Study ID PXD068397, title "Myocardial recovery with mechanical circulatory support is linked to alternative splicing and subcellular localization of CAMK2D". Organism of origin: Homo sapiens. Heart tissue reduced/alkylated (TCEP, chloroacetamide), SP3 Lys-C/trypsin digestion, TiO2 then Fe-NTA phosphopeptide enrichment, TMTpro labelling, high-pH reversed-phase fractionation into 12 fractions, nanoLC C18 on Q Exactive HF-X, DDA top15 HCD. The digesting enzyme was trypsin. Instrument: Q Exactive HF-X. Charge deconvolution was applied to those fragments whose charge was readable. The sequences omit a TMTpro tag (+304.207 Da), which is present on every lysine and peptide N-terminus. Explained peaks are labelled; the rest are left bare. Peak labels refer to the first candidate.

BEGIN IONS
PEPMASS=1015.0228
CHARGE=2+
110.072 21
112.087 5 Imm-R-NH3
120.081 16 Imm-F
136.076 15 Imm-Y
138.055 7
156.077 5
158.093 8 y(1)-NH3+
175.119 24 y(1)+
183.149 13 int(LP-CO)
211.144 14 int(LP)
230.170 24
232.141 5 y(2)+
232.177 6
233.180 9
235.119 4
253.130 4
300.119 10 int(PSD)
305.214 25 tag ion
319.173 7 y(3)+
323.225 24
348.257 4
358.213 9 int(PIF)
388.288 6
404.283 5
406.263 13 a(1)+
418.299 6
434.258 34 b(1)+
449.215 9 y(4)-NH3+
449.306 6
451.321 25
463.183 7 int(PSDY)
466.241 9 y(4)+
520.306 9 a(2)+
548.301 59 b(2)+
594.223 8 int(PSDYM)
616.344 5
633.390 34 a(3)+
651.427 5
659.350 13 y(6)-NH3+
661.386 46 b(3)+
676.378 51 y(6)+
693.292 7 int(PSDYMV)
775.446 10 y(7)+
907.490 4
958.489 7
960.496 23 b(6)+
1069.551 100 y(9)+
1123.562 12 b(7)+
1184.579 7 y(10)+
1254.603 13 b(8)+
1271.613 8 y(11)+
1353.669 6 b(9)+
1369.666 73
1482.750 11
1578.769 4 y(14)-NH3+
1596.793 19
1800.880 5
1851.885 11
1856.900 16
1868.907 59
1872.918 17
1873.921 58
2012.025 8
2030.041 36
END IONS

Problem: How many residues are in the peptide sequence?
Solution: 15 amino acid residues.

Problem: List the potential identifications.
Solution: ENLPSDYMVPIFSGR (99%)

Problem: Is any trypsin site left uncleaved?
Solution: Zero missed sites.

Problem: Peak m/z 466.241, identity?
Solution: That's y(4)+ at m/z 466.241, in other words the last 4 residues (FSGR), charge 1+.